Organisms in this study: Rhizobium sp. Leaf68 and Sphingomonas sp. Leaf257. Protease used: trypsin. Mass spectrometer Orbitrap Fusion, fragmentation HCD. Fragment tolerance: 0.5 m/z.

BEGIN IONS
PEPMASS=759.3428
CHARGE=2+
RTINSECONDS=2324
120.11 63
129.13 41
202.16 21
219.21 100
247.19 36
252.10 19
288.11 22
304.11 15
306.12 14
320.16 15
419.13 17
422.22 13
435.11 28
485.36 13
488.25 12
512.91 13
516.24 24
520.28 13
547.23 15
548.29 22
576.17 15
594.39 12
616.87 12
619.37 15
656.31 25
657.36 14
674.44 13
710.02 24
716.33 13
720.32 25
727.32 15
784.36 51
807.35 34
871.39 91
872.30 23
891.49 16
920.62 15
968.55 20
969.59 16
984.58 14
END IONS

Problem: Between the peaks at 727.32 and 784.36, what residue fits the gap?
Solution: The difference is 57.04, which corresponds to glycine (G), residue mass 57.02.

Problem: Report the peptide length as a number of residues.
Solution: 15 residues long.

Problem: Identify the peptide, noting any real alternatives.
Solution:
  VFGDDLSGASM[+15.9949]SSTK	99%

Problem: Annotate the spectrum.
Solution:
| m/z | ion |
|---|---|
| 120.11 | imm(F) |
| 129.13 | y1-H2O |
| 219.21 | a2 |
| 247.19 | b2 |
| 304.11 | b3 |
| 419.13 | b4 |
| 422.22 | y4 |
| 516.24 | b5-H2O |
| 619.37 | a6 |
| 656.31 | y6 |
| 657.36 | y6 iso1 |
| 710.02 | y14 2+ |
| 716.33 | b7-H2O |
| 727.32 | y7 |
| 784.36 | y8 |
| 871.39 | y9 |
| 872.30 | y9 iso1 |
| 984.58 | y10 |